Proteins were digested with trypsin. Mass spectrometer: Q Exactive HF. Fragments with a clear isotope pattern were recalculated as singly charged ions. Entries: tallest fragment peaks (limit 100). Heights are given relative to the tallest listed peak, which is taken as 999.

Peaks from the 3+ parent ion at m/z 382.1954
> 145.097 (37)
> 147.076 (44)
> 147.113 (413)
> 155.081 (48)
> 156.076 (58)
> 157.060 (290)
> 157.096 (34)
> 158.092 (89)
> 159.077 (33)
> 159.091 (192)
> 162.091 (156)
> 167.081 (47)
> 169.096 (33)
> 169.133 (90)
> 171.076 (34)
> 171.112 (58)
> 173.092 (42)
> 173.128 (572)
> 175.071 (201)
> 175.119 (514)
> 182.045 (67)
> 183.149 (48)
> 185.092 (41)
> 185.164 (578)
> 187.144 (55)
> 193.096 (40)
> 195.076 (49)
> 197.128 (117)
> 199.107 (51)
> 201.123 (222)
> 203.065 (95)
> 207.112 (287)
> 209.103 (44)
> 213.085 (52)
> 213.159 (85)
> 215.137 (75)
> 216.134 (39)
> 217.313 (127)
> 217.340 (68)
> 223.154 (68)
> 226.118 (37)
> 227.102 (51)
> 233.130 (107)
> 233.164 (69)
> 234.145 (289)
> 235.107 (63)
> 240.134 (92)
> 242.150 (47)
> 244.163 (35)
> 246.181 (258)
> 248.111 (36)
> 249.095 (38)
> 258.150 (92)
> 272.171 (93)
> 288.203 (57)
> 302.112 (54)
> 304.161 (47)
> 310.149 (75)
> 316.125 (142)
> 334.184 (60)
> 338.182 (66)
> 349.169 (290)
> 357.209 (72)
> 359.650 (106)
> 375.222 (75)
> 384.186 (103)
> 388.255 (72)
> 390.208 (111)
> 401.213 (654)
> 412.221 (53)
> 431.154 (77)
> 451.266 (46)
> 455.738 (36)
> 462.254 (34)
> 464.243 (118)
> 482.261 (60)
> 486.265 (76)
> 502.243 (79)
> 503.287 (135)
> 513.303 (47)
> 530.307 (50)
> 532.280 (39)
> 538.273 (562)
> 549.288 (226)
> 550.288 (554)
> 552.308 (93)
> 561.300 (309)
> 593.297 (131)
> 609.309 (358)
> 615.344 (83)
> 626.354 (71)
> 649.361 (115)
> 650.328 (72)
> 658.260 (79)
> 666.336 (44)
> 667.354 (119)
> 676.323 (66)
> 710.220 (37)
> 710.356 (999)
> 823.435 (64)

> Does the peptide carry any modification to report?
No, there is none to report.

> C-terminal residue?
Arginine, R.

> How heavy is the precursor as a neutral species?
The neutral mass is 1143.564 Da, from (m/z − 1.00728) × 3.

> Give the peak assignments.
175.119 [y1], 304.161 [y2], 401.213 [y3], 538.273 [y4], 609.309 [y5], 710.356 [y6], 823.435 [y7], 412.221 [y7^2], 455.738 [y8^2], 235.107 [b2], 158.092 [y1-NH3], 384.186 [y3-NH3], 207.112 [a2], 310.149 [int TAH]

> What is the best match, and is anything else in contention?
FSSITAHPER
Probability correct: 0.99
Alternative assignments: none found